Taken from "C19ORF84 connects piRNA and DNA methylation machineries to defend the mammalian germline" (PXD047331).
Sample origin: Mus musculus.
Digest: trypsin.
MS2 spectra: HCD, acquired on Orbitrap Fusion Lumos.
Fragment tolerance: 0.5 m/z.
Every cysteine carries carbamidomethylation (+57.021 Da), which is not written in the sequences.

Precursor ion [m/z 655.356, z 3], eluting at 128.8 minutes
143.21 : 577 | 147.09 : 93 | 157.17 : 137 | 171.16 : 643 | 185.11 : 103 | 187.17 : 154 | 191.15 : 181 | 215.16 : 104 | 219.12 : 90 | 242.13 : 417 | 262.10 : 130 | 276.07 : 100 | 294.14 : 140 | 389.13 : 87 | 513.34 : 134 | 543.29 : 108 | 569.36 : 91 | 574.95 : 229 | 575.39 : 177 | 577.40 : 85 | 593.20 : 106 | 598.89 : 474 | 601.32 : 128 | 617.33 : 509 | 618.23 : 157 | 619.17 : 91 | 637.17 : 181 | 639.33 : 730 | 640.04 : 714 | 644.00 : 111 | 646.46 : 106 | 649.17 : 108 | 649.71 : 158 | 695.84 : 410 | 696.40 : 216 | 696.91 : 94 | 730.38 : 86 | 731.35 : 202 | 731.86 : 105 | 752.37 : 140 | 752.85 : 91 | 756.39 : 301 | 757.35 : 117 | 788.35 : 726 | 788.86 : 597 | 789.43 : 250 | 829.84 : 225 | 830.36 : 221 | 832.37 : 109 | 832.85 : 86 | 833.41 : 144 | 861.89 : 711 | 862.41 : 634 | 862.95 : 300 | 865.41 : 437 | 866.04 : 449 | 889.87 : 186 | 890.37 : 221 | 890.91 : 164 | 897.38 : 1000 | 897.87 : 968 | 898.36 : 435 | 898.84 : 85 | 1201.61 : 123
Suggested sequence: GLAFNM(+15.99)IEVDKLPLLM(+15.99)K [99%]
Formula: C89H150N20O25S2
Theoretical neutral mass: 1963.0522 Da
Intensity explained: 36%
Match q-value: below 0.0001
Protein match: ATP-dependent RNA helicase DDX25 (Ddx25, Q9QY15)
Fragment assignments: [(897.38, "y15^2+"), (788.35, "y13^2+"), (861.89, "y14^2+"), (171.16, "b2"), (143.21, "a2"), (617.33, "y5"), (598.89, "y15^3+"), (242.13, "b3"), (731.35, "y12^2+"), (618.23, "y5 iso1"), (294.14, "y2"), (601.32, "y10^2+"), (1201.61, "y10"), (276.07, "y2-H2O"), (147.09, "y1"), (389.13, "b4"), (730.38, "y6")]